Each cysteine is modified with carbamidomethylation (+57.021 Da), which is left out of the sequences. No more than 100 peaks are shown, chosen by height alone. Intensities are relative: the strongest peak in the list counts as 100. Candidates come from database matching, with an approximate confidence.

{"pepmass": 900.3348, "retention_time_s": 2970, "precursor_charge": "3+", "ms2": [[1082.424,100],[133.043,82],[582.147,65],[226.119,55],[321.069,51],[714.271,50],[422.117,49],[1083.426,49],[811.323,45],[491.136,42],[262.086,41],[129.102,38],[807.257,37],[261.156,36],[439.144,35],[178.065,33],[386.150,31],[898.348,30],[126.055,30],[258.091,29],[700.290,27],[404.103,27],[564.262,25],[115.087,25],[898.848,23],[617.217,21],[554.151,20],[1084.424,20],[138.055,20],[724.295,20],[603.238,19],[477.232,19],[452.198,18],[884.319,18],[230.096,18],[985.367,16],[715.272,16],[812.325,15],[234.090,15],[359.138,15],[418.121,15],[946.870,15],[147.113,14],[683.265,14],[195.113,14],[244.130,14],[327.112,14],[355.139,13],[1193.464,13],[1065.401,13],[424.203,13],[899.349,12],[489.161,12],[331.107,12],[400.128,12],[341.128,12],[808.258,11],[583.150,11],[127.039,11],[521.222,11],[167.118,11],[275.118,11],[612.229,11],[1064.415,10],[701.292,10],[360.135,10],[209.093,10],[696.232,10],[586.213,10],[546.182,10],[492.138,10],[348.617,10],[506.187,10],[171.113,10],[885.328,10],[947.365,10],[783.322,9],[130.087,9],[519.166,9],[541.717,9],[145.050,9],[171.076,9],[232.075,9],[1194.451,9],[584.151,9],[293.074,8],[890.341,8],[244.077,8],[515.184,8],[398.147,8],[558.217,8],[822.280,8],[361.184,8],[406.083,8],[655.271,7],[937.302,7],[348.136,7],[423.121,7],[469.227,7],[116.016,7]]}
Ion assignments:
y1 +K 147.11
y2 +N 261.16
y4 +SE 477.23
y5 +S 564.26
y6 +C 724.30
y7 +C 884.32
y8 +T 985.37
y9 +P 1082.42
y9++ 541.72
y15++ 898.35
y16++ +P 946.87
b2 +CT 262.09
b3 +C 422.12
b4 +C 582.15
b6 +PQ 807.26
y1-H2O 129.10
y1-NH3 130.09
y2-NH3 244.13
y9-H2O 1064.42
y9-NH3 1065.40
y10-NH3 1193.46
b2-H2O 244.08
b3-H2O 404.10
a1 133.04
a2 234.09
a4 554.15
int(PTC-H2O) 341.13
int(PTC) 359.14
int(CAQ) 360.14
int(CPQ) 386.15
int(CCP) 418.12
int(PPPC) 452.20
int(PCCA) 489.16
int(TCCP) 519.17
int(CCPQ) 546.18
int(PPCCA) 586.21
int(PPPCC) 612.23
int(PCCAQ) 617.22
int(PPPCCA) 683.27
int(PPCCAQ) 714.27
b3 13C 423.12
b4 13C 583.15
b4 13C2 584.15
int(PPCCAQ) 13C 715.27
b6 13C 808.26
y7 13C 885.33
y15++ 13C 898.85
y15++ 13C2 899.35
y16++ 13C 947.37
y9 13C 1083.43
y9 13C2 1084.42
Sequence: CTCCPQPPPCCAQPTCCSSENK [99%]
Chemical formula: C102H163N33O39S7
Monoisotopic mass: 2697.9831 Da
Matched intensity: 60%
Observed mass: 2697.983 Da
Order not shown by the fragments: C1-T2, P5-Q6, P8-Q13, S19-E20

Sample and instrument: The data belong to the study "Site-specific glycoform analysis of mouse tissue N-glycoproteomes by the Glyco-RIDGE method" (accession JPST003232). Sampled organism(s): Mus musculus. Tissue proteins digested, glycopeptides enriched and desialylated (sialidase), optionally fractionated on ODS; analysed on monolithic column nanoLC with LTQ Orbitrap Velos, data-dependent HCD. The sample: material: testis. Digestion: trypsin. Run on LTQ Orbitrap Velos.